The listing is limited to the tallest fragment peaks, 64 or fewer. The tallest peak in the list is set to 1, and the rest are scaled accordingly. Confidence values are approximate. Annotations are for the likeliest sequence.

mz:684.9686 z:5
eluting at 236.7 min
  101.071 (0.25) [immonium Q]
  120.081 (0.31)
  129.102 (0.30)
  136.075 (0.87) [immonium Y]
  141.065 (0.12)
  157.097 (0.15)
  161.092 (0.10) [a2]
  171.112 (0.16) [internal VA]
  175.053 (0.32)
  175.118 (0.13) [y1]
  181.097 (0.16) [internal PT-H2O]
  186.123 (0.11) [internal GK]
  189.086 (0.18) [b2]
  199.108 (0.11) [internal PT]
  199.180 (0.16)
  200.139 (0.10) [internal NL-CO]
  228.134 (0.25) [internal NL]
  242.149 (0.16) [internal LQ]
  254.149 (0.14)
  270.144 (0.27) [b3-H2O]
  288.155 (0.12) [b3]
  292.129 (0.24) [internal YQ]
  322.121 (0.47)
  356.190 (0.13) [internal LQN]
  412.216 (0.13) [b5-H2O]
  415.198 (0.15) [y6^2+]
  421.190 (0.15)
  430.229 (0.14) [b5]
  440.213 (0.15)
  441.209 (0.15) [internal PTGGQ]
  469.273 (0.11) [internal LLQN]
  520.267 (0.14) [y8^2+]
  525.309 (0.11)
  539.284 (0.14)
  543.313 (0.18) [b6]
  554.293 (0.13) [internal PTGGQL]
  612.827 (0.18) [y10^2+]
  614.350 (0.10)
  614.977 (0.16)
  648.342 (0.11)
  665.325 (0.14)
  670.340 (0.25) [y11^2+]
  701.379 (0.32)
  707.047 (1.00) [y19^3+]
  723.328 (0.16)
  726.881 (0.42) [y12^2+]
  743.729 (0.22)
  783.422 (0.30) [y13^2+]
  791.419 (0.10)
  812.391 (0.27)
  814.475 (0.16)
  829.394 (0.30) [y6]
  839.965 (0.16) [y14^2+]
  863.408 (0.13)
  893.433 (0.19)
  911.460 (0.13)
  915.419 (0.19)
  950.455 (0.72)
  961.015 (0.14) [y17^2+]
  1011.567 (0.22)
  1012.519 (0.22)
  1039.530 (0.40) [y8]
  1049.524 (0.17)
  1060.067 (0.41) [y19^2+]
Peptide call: STVAALLQNLYQPTGGQLLLDGKPLPQYEHR
Match probability: 99%
Modified residues: none
Formula: C154H246N42O46
Monoisotopic mass: 3419.8201 Da
Bonds covered: 14 of 30
From protein: Antigen peptide transporter 1 (TAP1, Q03518)
Location: 545-575

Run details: Organism: Homo sapiens. Experimental condition: material: cell line; strain: 59M. Protein digestion was performed with trypsin. Peptide fragmentation: HCD.